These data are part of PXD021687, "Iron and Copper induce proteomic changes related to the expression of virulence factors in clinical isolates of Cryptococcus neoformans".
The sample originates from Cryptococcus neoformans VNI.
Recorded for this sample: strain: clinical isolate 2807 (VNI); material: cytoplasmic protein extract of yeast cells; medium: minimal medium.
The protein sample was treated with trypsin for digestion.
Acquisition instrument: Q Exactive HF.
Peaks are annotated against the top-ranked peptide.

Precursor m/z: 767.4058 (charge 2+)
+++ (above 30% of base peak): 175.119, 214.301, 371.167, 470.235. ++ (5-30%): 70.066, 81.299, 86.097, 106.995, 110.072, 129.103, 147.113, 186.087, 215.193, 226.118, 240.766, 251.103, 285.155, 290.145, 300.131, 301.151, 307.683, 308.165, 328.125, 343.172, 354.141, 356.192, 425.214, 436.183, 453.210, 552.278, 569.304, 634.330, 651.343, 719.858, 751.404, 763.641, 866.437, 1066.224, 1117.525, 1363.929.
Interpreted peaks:
* 175.119 = y1
* 186.087 = b2
* 285.155 = internal NAV
* 290.145 = y2
* 300.131 = b3
* 343.172 = a4
* 354.141 = b4-NH3
* 371.167 = b4
* 436.183 = y3-NH3
* 453.210 = y3
* 470.235 = b5
* 552.278 = y4
* 569.304 = b6
* 651.343 = b7-NH3
* 751.404 = y6
* 866.437 = y7
Candidate peptides:
1. ANNAVVVDKAVYDR (0.99)
Molecular formula: C66H108N20O22
Mass error: +1.5 ppm
Backbone bonds with an ion: 11 of 13
Species: Cryptococcus neoformans
Measured neutral mass: 1532.797 Da